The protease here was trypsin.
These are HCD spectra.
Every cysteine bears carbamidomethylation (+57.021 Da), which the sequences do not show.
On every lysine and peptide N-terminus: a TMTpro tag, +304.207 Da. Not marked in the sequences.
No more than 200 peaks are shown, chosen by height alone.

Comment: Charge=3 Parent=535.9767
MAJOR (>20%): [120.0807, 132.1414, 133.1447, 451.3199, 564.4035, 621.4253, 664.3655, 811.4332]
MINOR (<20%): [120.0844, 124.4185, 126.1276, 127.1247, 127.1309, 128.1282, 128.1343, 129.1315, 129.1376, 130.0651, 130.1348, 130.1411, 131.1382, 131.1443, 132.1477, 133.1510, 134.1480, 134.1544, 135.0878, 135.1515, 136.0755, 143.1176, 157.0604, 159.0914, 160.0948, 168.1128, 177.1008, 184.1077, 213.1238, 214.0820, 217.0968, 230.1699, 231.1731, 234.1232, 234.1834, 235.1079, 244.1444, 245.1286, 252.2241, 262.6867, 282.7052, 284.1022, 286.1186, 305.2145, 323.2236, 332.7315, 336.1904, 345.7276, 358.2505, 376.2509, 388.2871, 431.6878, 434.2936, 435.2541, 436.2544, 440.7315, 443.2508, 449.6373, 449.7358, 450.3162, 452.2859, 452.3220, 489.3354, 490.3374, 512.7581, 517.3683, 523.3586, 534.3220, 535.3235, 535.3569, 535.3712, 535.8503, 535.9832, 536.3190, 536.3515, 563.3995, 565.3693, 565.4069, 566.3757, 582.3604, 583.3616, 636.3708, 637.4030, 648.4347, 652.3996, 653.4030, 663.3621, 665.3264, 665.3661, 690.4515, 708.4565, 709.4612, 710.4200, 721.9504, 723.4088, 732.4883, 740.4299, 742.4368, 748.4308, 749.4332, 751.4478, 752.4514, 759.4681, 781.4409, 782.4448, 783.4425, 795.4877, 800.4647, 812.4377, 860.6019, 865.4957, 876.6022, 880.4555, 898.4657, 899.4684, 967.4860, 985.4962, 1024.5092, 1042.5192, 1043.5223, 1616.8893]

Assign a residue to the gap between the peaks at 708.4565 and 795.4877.
Spacing 87.0312 -> serine (S), residue mass 87.0320.

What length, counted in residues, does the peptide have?
Residue count: 9.

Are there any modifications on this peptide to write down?
Negative.

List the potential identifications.
MVEFSSGLK (confidence 99%)

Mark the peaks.
451.3199 is y1, 664.3655 is b3, 120.0807 is F immonium, 621.4253 is y3, 564.4035 is y2, 132.1414 is reporter, 811.4332 is b4, 133.1447 is reporter, 134.1544 is reporter, 1042.5192 is b7, 132.1477 is reporter, 708.4565 is y4, 436.2544 is b1, 131.1382 is reporter, 129.1315 is reporter, 128.1343 is reporter, 131.1443 is reporter, 130.1411 is reporter, 129.1376 is reporter, 127.1309 is reporter, 130.1348 is reporter, 128.1282 is reporter, 452.3220 is y1 isotope, 135.1515 is reporter, 665.3661 is b3 isotope, 880.4555 is b5-H2O, 1024.5092 is b7-H2O, 134.1480 is reporter, 795.4877 is y5, 898.4657 is b5, 305.2145 is tag ion, 126.1276 is reporter, 133.1510 is reporter, 127.1247 is reporter, 783.4425 is a4, 636.3708 is a3, 812.4377 is b4 isotope, 217.0968 is internal-FS-H2O, 565.4069 is y2 isotope, 985.4962 is b6, 967.4860 is b6-H2O, 899.4684 is b5 isotope, 1043.5223 is b7 isotope, 709.4612 is y4 isotope, 235.1079 is internal-FS, 690.4515 is y4-H2O, 345.7276 is y4-H2O^2, 434.2936 is y1-NH3, 282.7052 is y2^2

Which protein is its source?
ATP synthase F(1) complex subunit alpha, mitochondrial (Atp5f1a, Q03265), residues 95 to 103.

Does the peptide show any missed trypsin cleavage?
No site was missed.